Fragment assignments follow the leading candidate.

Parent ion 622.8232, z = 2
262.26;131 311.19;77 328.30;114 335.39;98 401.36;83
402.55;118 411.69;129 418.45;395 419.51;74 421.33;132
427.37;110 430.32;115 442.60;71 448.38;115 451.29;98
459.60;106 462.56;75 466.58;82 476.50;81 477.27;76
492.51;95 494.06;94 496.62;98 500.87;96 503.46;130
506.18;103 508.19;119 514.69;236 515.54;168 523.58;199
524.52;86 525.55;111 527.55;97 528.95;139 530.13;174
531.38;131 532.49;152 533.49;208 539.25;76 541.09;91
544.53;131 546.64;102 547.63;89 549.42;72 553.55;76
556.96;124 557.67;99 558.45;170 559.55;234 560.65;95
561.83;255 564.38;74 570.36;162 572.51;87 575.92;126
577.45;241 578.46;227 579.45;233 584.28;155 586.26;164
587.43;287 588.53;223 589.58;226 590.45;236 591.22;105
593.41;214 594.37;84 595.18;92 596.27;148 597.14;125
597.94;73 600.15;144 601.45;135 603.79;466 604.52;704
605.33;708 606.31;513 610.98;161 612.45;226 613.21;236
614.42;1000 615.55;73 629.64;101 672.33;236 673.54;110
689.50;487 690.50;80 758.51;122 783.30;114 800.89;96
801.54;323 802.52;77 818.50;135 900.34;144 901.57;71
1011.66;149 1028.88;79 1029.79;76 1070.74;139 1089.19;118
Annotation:
- 262.26: y2+
- 418.45: y3+
- 689.50: y6+
- 818.50: y7+
- 328.30: b3+
- 427.37: b4+
- 311.19: b3-NH3+
- 539.25: b5-NH3+
- 419.51: y3+ iso1
- 690.50: y6+ iso1
Top hit: AQQVEAAERSR - firm
Formula: C49H85N19O19; Theoretical neutral mass: 1243.6269 Da; Error: +4.0 ppm; Bonds covered: 5 of 10; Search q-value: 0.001; Protein match: Plectin (Plec, Q9QXS1); Position in protein: 1582-1592; Taxon: Mus musculus; Observed mass: 1243.632 Da; Order not shown by the fragments: A1-Q3, A6-E8, S10-R11

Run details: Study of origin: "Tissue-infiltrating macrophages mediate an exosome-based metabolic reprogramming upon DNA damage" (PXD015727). Sample species: Mus musculus. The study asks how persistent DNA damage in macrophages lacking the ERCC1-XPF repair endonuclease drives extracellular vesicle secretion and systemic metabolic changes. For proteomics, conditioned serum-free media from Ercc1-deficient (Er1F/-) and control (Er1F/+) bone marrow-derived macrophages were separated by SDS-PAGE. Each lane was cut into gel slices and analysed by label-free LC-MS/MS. The sample: run type: fraction series; material: bone marrow-derived macrophage conditioned medium; medium: serum-free medium; time: 24 hours culture; extract: SDS-PAGE gel slices, in-gel trypsin digest. Protease: trypsin. Mass spectrometer used: LTQ Orbitrap. Fragments were measured at unit resolution, so match them within 0.5 m/z.